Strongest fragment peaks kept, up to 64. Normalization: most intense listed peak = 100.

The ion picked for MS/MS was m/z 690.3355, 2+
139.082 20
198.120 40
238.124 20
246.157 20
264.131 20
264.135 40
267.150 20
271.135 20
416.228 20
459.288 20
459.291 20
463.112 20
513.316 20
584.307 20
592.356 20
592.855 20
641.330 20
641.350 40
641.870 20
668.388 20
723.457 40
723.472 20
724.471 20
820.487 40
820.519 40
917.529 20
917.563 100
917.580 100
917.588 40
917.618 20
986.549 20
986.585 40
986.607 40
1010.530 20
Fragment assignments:
246.157 y2+ +AR
513.316 y5+ +PVA
723.457 y7+ +PL
820.519 y8+ +P
917.563 y9+ +P
459.288 y9++
986.585 y10-H3PO4+
641.350 parent-H3PO4++
Proposed peptides:
1) S[Phospho]KS[Phospho]PPPLPVAAR, 99%
Mods: phosphorylation on S1 and phosphorylation on S3
Precursor mass error: +11.1 ppm
Matched intensity: 31%
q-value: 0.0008
Source protein: Ribosome biogenesis protein NOP53 (CHLRE_07g348250v5, A0A2K3DL40)
Location: 244-255
Precursor neutral mass: 1378.656 Da

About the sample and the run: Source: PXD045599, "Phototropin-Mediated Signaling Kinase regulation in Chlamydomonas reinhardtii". Sample organism: Chlamydomonas reinhardtii. The digestion used trypsin. The data come from TripleTOF 5600.